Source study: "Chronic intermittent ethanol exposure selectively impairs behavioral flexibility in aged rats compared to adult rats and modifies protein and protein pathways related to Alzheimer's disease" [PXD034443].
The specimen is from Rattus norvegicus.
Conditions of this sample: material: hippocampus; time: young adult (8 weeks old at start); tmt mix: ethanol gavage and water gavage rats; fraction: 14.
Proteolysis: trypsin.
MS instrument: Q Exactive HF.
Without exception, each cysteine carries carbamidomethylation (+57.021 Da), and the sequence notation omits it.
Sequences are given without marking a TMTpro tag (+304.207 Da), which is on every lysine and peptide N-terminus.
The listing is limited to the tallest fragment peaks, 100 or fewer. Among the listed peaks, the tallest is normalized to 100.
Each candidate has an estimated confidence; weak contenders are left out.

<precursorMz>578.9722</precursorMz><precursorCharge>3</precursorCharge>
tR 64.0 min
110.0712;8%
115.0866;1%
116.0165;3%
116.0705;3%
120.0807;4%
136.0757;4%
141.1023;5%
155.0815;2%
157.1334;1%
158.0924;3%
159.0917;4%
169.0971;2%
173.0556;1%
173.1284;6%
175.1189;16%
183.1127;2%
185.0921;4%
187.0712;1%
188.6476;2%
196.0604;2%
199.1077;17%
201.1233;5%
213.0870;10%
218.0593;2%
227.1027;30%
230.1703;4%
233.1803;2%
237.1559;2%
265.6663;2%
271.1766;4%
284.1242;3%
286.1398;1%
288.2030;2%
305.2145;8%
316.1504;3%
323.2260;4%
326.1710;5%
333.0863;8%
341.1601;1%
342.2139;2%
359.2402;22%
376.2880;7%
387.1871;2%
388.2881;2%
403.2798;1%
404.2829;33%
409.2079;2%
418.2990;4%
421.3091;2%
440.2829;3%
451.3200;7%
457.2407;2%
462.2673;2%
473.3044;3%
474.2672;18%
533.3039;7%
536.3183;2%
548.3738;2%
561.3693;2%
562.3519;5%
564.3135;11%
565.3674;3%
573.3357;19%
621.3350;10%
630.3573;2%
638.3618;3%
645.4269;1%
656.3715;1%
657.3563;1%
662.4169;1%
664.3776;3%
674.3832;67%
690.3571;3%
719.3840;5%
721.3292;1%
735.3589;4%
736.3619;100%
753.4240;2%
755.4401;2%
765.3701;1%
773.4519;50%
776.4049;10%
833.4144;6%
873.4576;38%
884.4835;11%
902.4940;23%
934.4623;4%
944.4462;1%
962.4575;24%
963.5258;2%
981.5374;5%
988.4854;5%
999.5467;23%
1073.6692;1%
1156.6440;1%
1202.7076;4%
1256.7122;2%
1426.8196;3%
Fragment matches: y1 +R at 175.12, y2 +L at 288.20, y3 +A at 359.24, y4 +D at 474.27, y5 +V at 573.34, y6 +T at 674.38, y7 +V at 773.45, y8 +E at 902.49, y9 +P at 999.55, b1 +V at 404.28, b2 +C at 564.31, b3 +G at 621.34, b4 +D at 736.36, b5 +P at 833.41, b6 +E at 962.46, y1-NH3 at 158.09, y2-NH3 at 271.18, y3-NH3 at 342.21, y4-NH3 at 457.24, y6-H2O at 656.37, y6-NH3 at 657.36, y7-H2O at 755.44, y8-H2O at 884.48, y9-H2O at 981.54, b6-H2O at 944.45, a1 at 376.29, a2 at 536.32, a6 at 934.46, internal-GD at 173.06, internal-VT-CO at 173.13, internal-VT-H2O at 183.11, internal-DP-CO at 185.09, internal-DA at 187.07, internal-PE-CO at 199.11, internal-VT at 201.12, internal-DP at 213.09, internal-CG at 218.06, internal-PE at 227.10, internal-VDA at 286.14, internal-TVD at 316.15, internal-PEV at 326.17, internal-CGD at 333.09, internal-TVDA at 387.19, cleaved tag at 305.21
Peptide: VCGDPEVTVDALR
Est. probability: 0.99
Formula: C67[13C]7H124N18[15N]2O25S | Calculated mass: 1733.8943 Da | Precursor error: +0.3 ppm | Bonds covered: 12 of 12 | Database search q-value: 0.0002 | Precursor neutral mass: 1733.895 Da | Order not fixed by the main ion series: none